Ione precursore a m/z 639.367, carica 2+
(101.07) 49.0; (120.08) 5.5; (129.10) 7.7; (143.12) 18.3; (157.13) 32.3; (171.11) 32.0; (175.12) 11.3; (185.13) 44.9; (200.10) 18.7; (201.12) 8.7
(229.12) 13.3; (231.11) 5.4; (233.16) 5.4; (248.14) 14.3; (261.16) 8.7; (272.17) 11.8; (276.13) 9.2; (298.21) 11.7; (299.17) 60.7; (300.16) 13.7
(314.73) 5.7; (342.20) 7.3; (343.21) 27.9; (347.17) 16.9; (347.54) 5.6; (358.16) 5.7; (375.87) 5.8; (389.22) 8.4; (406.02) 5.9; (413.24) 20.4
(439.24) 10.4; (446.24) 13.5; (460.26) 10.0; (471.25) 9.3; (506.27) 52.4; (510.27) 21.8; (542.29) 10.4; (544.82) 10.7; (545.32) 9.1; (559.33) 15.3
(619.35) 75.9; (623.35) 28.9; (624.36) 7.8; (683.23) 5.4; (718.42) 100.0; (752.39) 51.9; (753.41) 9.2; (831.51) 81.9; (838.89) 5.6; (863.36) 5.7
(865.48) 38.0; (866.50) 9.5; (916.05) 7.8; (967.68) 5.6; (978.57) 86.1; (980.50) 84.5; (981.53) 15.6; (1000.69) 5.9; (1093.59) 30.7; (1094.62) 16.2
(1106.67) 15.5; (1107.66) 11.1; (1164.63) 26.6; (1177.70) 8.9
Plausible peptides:
  VAQFLVIYAPR selected as M+1 (75%)
  VAQ(deam)FLVIYAPR (15%)
Source protein: Rab3 GTPase-activating protein non-catalytic subunit (RAB3GAP2, Q9H2M9)
Protein positions: 461-471
Peaks accounted for (top candidate):
| m/z | ion |
|---|---|
| 718.42 | y6 |
| 978.57 | y8 |
| 831.51 | y7 |
| 619.35 | y5 |
| 299.17 | b3 |
| 506.27 | y4 |
| 101.07 | Q immonium |
| 171.11 | b2 |
| 343.21 | y3 |
| 200.10 | AQ internal |
| 143.12 | a2 |
| 347.17 | AQF internal |
| 559.33 | b5 |
| 248.14 | QF-CO internal |
| 446.24 | b4 |
| 272.17 | y2 |
| 175.12 | y1 |
| 276.13 | QF internal |
| 261.16 | FL internal |
| 389.22 | QFL internal |
| 120.08 | F immonium |
| 233.16 | FL-CO internal |

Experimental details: The sample originates from Homo sapiens. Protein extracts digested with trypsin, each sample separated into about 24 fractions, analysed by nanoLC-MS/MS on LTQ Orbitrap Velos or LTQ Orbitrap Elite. Digestion protease: trypsin. Fragmentation mode: HCD.